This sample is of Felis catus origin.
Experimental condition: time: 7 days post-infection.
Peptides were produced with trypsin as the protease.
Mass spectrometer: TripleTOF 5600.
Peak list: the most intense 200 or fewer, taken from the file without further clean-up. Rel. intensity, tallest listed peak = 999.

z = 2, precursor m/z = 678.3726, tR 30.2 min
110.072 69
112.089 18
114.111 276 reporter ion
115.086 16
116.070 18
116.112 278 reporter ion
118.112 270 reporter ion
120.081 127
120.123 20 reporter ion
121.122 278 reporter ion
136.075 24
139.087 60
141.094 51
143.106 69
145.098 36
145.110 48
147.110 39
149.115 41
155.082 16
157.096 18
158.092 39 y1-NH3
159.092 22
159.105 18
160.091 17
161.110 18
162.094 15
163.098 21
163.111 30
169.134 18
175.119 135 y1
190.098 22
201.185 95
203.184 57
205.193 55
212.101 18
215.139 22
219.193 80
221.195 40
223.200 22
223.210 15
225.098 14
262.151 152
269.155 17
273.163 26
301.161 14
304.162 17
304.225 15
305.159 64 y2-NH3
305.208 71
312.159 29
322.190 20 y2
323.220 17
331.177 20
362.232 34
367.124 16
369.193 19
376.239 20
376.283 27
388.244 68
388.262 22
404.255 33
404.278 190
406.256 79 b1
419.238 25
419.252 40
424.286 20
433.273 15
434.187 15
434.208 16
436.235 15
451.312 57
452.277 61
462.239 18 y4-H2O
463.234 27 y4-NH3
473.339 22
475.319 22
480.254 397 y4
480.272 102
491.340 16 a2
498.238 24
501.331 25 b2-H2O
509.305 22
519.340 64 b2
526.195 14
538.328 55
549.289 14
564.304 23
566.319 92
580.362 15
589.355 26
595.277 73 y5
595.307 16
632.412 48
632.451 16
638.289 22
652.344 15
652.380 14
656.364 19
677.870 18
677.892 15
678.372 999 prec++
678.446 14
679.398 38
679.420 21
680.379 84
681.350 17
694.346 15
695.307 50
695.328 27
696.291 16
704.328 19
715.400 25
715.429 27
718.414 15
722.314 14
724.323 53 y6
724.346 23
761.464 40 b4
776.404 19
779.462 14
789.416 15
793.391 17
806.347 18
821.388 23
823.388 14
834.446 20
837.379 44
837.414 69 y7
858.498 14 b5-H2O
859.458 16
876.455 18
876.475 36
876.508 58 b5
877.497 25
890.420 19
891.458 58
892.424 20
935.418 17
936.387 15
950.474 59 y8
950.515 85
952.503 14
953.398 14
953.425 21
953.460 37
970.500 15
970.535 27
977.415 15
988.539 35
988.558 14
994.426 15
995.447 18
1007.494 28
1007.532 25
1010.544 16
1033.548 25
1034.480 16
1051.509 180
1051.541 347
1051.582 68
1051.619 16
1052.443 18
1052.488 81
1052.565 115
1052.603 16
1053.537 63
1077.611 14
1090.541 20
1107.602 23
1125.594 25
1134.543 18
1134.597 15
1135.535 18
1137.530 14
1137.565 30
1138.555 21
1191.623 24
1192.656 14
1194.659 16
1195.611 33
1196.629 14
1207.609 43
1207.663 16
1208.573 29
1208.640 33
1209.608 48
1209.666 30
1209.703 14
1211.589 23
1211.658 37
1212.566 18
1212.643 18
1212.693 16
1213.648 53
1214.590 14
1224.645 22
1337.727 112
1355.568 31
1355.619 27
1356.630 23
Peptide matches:
1) [+304.2054]-TLLEDGTFR (high)
Modifications: an iTRAQ 8-plex tag on the N-terminus
Calculated mass: 1354.7399 Da
Matched intensity: 36%
Cleavages seen: 7 of 8
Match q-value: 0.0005
Precursor neutral mass: 1354.731 Da